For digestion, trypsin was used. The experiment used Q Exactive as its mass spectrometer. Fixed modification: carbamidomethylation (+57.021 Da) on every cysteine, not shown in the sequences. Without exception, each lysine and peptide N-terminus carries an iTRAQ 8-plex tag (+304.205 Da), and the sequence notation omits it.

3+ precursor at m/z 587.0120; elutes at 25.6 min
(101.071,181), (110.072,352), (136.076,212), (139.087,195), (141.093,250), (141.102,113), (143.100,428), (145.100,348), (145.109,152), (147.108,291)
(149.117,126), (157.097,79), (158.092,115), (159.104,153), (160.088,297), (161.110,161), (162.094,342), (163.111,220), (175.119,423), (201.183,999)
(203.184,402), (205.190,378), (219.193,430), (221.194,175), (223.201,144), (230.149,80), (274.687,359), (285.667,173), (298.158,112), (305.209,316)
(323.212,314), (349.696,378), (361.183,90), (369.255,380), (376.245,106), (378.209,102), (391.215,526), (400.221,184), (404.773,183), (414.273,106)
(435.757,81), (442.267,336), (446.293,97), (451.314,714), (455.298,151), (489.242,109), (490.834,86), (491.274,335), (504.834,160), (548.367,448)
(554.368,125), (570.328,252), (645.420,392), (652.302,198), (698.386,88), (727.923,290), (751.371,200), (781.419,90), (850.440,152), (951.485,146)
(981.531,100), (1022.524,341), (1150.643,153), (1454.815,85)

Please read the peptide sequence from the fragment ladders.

The neutral mass of the precursor (m/z 587.0120, 3+) is 1758.014 Da.

Reading the y ions from the C-terminus, with water plus a proton (19.018) as the start:
y1 175.119: +156.101 = R
y? 361.183: +186.064 = a gap that may be W, or A + D, or E + G (this step gives no order)
y? 489.242: +128.059 = Q
y? 652.302: +163.060 = Y
y? 751.371: +99.069 = V
y? 850.440: +99.069 = V
y? 951.485: +101.045 = T
y? 1022.524: +71.039 = A
The last y ion falls 736.50 short of MH+, which corresponds to K(+304.21) with the terminal +304.21

Sequence with mass gaps: KATVVYQ[186.064]R.

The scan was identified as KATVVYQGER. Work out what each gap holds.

186.064: GE, 186.064 by calculation
The peptide's calculated mass is 1758.025 Da.

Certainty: 0.99
Ions assigned: immonium Q = 101.071, immonium Y = 136.076, y1-NH3 = 158.092, y1 = 175.119, intact tag = 305.209, y3 = 361.183, b1^2 = 369.255, b2^2 = 404.773, b3-H2O^2 = 446.293, b3^2 = 455.298, y4 = 489.242, b4^2 = 504.834, b5^2 = 554.368, y5 = 652.302, y6 = 751.371, y7 = 850.440, y8 = 951.485, y9 = 1022.524